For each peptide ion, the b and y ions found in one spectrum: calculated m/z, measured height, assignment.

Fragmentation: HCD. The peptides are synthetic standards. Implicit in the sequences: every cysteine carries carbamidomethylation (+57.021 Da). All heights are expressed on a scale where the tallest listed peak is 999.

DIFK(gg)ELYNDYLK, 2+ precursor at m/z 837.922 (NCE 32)
147.1128 210 y1
229.1183 330 b2
260.1969 180 y2
376.1867 70 b3
423.2602 200 y3
538.2871 140 y4
618.3246 80 b4
650.3326 310 y9++
652.3301 340 y5
723.8668 539 y10++
747.3672 60 b5
780.4089 10 y11++
815.3934 609 y6
860.4512 50 b6
928.4775 599 y7
1023.5146 40 b7
1057.5200 999 y8
1252.5845 30 b9
1299.6580 300 y9
1415.6478 10 b10
1446.7263 140 y10

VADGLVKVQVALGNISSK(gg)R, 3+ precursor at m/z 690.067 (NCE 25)
171.1128 170 b2
175.1190 160 y1
286.1397 110 b3
352.7061 50 y5++
409.7276 70 y6++
417.2568 50 y2
438.2383 120 y7++
455.7715 130 b9++
456.2453 110 b5
494.7803 100 y8++
504.2889 140 y3
505.3057 200 b10++
530.2989 50 y9++
540.8242 270 b11++
555.3137 160 b6
591.3209 999 y4
597.3663 100 b12++
625.8770 120 b13++
682.8984 150 b14++
683.4086 130 b7
704.4050 300 y5
739.4405 270 b15++
757.4441 120 y13++
806.9783 190 y14++
818.4479 290 y6
875.4694 839 y7
892.0311 110 y16++
910.5356 340 b9
949.5446 480 y17++
985.0631 160 y18++
988.5534 280 y8
1009.6041 150 b10
1059.5906 120 y9
1080.6411 320 b11
1193.7252 80 b12
1250.7467 50 b13

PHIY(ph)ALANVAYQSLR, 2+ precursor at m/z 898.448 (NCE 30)
175.1190 70 y1
235.1190 999 b2
288.2030 40 y2
348.2030 190 b3
375.2350 80 y3
503.2936 60 y4
591.2327 180 b4
662.2698 190 b5
666.3569 150 y5
737.3940 170 y6
775.3539 190 b6
836.4625 110 y7
846.3910 60 b7
849.9218 749 y14++
950.5054 290 y8
960.4339 80 b8
1021.5425 420 y9
1134.6266 280 y10
1205.6637 270 y11
1421.6614 60 b12
1448.6934 410 y12
1561.7775 490 y13

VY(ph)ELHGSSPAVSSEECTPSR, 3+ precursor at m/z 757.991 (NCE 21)
359.2037 390 y3
375.1660 60 y6++
439.6873 30 y7++
460.2514 210 y4
483.2033 140 y8++
526.7193 310 y9++
561.2368 649 b10++
576.2535 150 y10++
610.7710 999 b11++
611.7720 30 y11++
620.2820 370 y5
654.2870 400 b12++
660.2985 250 y12++
697.8030 110 b13++
703.8145 30 y13++
722.2909 30 b5
749.3246 509 y6
762.3243 360 b14++
775.8412 20 y15++
826.8456 390 b15++
878.3672 350 y7
906.8610 180 b16++
953.3765 100 b8
957.3848 280 b17++
965.3993 450 y8
1052.4313 829 y9
1121.4663 290 b10
1151.4998 100 y10
1220.5348 300 b11
1222.5369 20 y11
1307.5668 50 b12

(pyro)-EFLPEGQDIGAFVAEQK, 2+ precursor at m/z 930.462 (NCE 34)
147.1128 230 y1
275.1714 340 y2
372.1918 90 b3
404.2140 240 y3
469.2445 60 b4
475.2511 759 y4
574.3195 390 y5
598.2871 50 b5
721.3879 370 y6
744.8701 539 y14++
792.4250 200 y7
849.4465 999 y8
962.5306 340 y9
1077.5575 400 y10
1205.6161 50 y11
1262.6376 430 y12
1391.6802 140 y13
1488.7329 180 y14

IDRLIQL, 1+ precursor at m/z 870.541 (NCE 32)
260.1605 60 y2
373.2445 50 y3
385.2194 180 b3
498.3035 70 b4
611.3875 80 b5
642.4297 529 y5
739.4461 150 b6
757.4567 999 y6

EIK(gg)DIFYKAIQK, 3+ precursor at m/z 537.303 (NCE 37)
147.1128 579 y1
243.1339 50 b2
275.1714 430 y2
294.1974 130 y5++
375.7291 190 y6++
388.2554 330 y3
449.2633 300 y7++
459.2926 999 y4
485.2718 80 b3
505.8053 200 y8++
563.3188 240 y9++
587.3875 689 y5
600.2988 50 b4
668.3690 30 b10++
684.3877 120 y10++
713.3828 30 b5
750.4509 669 y6
897.5193 350 y7
1010.6033 90 y8
1125.6302 90 y9

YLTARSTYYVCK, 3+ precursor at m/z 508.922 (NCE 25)
136.0755 220 imm Y
147.1128 10 y1
277.1547 80 b2
307.1435 40 y2
406.2119 20 y3
569.2752 20 y4
574.2819 50 y9++
624.8057 999 y10++
681.3477 210 y11++
732.3385 10 y5

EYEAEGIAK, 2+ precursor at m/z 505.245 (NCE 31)
147.1128 350 y1
218.1499 669 y2
293.1132 100 b2
331.2340 80 y3
388.2554 589 y4
517.2980 480 y5
588.3351 999 y6
717.3777 739 y7
880.4411 60 y8

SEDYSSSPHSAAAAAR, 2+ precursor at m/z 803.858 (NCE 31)
175.1190 60 y1
217.0819 110 b2
246.1561 50 y2
317.1932 50 y3
332.1089 410 b3
377.7014 60 y8++
388.2303 80 y4
426.2278 170 y9++
459.2674 100 y5
469.7438 50 y10++
495.1722 70 b4
513.2598 70 y11++
530.3045 120 y6
556.7758 140 y12++
582.2042 60 b5
617.3365 250 y7
638.3074 250 y13++
695.8209 210 y14++
754.3954 120 y8
756.2682 10 b7
760.3422 10 y15++
851.4482 999 y9
938.4802 290 y10
990.3799 50 b9
1025.5123 310 y11
1077.4120 30 b10
1112.5443 340 y12
1148.4491 20 b11
1219.4862 30 b12
1275.6077 40 y13
1290.5233 10 b13
1390.6345 40 y14

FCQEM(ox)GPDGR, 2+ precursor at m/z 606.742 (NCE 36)
175.1190 150 y1
232.1404 999 y2
308.1064 370 b2
324.6421 20 y6++
347.1674 60 y3
436.1649 70 b3
444.2201 220 y4
501.2416 849 y5
533.2081 60 y9++
565.2075 60 b4
648.2770 410 y6
777.3196 380 y7
905.3782 370 y8
1065.4088 60 y9